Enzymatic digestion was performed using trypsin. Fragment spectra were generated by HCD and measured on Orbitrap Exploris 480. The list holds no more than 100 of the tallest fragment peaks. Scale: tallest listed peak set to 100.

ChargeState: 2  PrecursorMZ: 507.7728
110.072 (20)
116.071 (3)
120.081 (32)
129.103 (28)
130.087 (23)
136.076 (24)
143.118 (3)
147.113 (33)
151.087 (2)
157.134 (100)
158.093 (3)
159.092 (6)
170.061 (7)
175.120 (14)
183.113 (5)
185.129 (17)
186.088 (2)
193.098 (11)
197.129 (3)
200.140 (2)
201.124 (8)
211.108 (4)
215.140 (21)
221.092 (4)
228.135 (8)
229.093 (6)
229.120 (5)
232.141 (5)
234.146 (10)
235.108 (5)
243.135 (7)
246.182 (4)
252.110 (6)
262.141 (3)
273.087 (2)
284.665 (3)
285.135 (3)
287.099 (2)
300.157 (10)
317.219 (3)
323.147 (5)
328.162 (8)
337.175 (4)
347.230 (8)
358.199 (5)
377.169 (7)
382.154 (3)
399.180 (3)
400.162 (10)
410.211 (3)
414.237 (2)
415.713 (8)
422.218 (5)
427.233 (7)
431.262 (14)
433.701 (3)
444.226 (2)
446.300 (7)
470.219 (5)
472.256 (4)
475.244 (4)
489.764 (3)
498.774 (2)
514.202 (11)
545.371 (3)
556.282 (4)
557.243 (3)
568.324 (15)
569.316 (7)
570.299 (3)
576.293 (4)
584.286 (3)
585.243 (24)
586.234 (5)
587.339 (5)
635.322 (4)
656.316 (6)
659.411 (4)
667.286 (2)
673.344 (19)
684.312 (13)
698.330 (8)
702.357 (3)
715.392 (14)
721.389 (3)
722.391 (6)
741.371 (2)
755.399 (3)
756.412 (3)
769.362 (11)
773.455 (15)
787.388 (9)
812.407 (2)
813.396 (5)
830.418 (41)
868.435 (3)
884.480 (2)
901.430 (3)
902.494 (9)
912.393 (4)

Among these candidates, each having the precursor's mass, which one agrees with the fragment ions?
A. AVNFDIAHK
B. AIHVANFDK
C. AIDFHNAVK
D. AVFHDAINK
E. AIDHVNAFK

C, which is AIDFHNAVK.

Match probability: 0.99
Interpreted peaks: 110.072 -> immonium H | 120.081 -> immonium F | 129.103 -> y1-H2O | 130.087 -> y1-NH3 | 147.113 -> y1 | 157.134 -> a2 | 158.093 -> int(NA-CO) | 185.129 -> b2 | 186.088 -> int(NA) | 201.124 -> int(ID-CO) | 229.120 -> int(ID) | 246.182 -> y2 | 252.110 -> int(HN) | 284.665 -> y5^2 | 285.135 -> int(FH) | 300.157 -> b3 | 317.219 -> y3 | 323.147 -> int(HNA) | 358.199 -> y6^2 | 399.180 -> int(FHN) | 400.162 -> int(DFH) | 414.237 -> y4-NH3 | 415.713 -> y7^2 | 422.218 -> int(HNAV) | 431.262 -> y4 | 470.219 -> int(FHNA) | 472.256 -> y8^2 | 514.202 -> int(DFHN) | 568.324 -> y5 | 584.286 -> b5 | 698.330 -> b6 | 715.392 -> y6 | 741.371 -> a7 | 769.362 -> b7 | 812.407 -> y7-H2O | 813.396 -> y7-NH3 | 830.418 -> y7 | 868.435 -> b8
Apparently also in the isolation window: LENNVVLSK [z=2] - 234.146 -> y2 | 243.135 -> b2 | 347.230 -> y3 | 446.300 -> y4 | 545.371 -> y5 | 659.411 -> y6 | 773.455 -> y7 | 902.494 -> y8